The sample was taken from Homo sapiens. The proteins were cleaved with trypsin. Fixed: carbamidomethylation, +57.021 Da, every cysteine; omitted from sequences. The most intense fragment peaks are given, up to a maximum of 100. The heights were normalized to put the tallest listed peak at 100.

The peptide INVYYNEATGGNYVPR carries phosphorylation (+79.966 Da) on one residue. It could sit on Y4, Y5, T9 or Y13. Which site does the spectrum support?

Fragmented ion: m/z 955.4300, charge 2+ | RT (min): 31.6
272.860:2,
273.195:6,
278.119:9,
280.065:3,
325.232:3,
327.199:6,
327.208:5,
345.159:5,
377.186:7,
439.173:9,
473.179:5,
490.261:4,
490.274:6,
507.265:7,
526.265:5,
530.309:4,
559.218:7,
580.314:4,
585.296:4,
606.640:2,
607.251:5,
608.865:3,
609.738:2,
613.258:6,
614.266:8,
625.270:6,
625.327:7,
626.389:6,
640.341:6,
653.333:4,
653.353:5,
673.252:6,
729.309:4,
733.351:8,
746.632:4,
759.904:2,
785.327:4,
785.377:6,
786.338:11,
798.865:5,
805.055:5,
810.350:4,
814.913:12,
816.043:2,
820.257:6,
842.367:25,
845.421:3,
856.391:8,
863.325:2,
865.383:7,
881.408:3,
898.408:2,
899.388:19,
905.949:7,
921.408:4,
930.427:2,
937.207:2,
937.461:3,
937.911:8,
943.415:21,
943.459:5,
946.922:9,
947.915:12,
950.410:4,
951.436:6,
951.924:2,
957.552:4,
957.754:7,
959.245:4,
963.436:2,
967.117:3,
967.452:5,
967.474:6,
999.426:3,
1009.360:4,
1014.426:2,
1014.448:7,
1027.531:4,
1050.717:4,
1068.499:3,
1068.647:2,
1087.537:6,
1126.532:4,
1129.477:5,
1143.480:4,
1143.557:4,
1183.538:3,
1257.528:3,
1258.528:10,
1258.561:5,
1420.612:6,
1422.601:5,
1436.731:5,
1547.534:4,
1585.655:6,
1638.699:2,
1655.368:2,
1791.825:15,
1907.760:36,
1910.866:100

The fragment evidence, y4 at 614.266, y6 at 785.327 and y7 at 842.367, agrees with Y13 but not with T9. Modification at Y13 explains y4 at 614.266, y7 at 842.367 and y8 at 943.415; modification at Y5 does not. It is Y13, and not Y4, that fits y4 at 614.266, y7 at 842.367 and y8 at 943.415. The answer is Y13, corresponding to INVYYNEATGGNY[Phospho]VPR.

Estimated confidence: 99%
Annotated peaks:
y7: 842.367
y8: 943.415
precursor-17^2: 946.922
y4: 614.266
y9: 1014.448
b3: 327.199
y12: 1420.612
b8: 967.452
b4: 490.261
y10: 1143.480
y6: 785.327
b8-17: 950.410
b5: 653.333
b9: 1068.499
y11: 1257.528
b14: 1638.699